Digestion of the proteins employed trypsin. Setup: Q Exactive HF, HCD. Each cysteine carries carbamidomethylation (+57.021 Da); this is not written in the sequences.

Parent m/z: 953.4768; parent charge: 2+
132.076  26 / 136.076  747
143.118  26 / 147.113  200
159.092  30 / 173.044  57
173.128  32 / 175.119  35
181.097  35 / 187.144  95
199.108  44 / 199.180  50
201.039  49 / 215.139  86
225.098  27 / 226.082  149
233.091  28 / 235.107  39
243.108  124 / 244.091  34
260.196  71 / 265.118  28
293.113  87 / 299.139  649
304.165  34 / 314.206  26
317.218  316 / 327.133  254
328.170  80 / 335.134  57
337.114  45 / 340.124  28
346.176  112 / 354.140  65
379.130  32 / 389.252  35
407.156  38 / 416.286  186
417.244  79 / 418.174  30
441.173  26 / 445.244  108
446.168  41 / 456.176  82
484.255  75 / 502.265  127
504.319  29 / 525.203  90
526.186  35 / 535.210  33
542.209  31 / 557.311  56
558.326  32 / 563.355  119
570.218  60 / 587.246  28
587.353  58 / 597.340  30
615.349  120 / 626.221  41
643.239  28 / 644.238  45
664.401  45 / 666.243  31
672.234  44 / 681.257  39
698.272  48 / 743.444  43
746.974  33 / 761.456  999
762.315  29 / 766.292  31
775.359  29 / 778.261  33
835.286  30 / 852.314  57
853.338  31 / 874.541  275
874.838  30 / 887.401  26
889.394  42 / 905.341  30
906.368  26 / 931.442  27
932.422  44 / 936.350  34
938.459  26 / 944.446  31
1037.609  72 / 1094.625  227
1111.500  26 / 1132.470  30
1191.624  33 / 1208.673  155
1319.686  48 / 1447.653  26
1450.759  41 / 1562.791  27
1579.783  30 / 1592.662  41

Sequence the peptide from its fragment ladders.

With a charge of 2+, the precursor at m/z 953.4768 amounts to 1904.939 Da as a neutral molecule.

y series, reading in from the C-terminus, initial value water plus a proton (19.018):
y1 147.113: +128.095 = K
y2 260.196: +113.083 = L/I
y3 317.218: +57.022 = G
y4 416.286: +99.068 = V
y5 563.355: +147.069 = F
y6 664.401: +101.046 = T
y7 761.456: +97.055 = P
y8 874.541: +113.085 = L/I
y9 1037.609: +163.068 = Y
y10 1094.625: +57.016 = G
y11 1208.673: +114.048 = N
y13 1450.759: +242.086 = possibly N + Q
From: last y ion; to: whole peptide (MH+); difference: 455.19 = unidentified residues

b-ion ladder, read starting at the N-terminus, from a single proton (1.007):
b2 327.133: +326.126 = maybe Y + Y
b3 456.176: +129.043 = E
b4 570.218: +114.042 = N
b5 698.272: +128.054 = Q

These singly charged ions give only part of the sequence: {326.126}ENQNGYLPTFVGLK. Read L as L or I.

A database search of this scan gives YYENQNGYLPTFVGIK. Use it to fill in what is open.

YY accounts for the 326.126 gap (calc. 326.127).
Whole peptide: calculated 1904.931 Da, measured 1904.939.

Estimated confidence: secure
Ions assigned: y7 = 761.456, imm Y = 136.076, a2 = 299.139, y3 = 317.218, y8 = 874.541, b2 = 327.133, y10 = 1094.625, y1 = 147.113, y4 = 416.286, y11 = 1208.673, internal EN-18 = 226.082, internal PTFVG = 502.265, internal NQ = 243.108, internal PTFVGI = 615.349, y5 = 563.355, internal PTF = 346.176, internal PTFV = 445.244, internal YE = 293.113, b3 = 456.176, y9 = 1037.609, y2 = 260.196, b4 = 570.218, internal NGY = 335.134, b7-17 = 852.314, y12-17 = 1319.686, b5 = 698.272, y6 = 664.401, internal PT = 199.108, y7-18 = 743.444, y13 = 1450.759, b5-17 = 681.257, internal YEN = 407.156, internal PT-18 = 181.097, internal EN = 244.091, internal FVG = 304.165, internal YENQ = 535.210, internal YE-28 = 265.118, y14-17 = 1562.791